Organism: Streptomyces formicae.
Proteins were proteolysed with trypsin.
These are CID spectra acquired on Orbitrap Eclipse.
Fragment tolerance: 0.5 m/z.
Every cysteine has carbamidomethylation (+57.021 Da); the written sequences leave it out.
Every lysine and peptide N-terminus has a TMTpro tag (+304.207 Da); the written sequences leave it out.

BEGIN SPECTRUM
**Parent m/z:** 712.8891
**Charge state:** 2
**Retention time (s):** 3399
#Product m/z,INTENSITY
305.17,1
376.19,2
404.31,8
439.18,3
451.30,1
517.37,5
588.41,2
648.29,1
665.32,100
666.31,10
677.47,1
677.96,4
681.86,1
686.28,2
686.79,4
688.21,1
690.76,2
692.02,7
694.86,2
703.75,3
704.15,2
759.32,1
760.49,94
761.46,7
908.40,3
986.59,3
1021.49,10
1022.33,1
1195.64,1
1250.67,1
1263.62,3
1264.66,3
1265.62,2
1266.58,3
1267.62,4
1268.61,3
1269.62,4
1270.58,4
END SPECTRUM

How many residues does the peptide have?
Its length is 10 residues.

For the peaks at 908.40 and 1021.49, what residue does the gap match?
Between the peaks lies a gap of 113.09, matching leucine or isoleucine (L/I), for which the residue mass is 113.08.

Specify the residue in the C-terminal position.
Arginine, i.e. R.

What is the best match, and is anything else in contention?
{"VIAGDPETYR": 0.99}

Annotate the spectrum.
665.32: y5, 760.49: b5, 1021.49: y9, 666.31: y5 isotope, 404.31: b1, 761.46: b5 isotope, 517.37: b2, 439.18: y3, 908.40: y8, 986.59: b7, 588.41: b3, 1250.67: b9, 1022.33: y9 isotope

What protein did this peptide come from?
2,3-dihydro-2,3-dihydroxybenzoate dehydrogenase (KY5_3428, A0A291QA94), residues 211 to 220.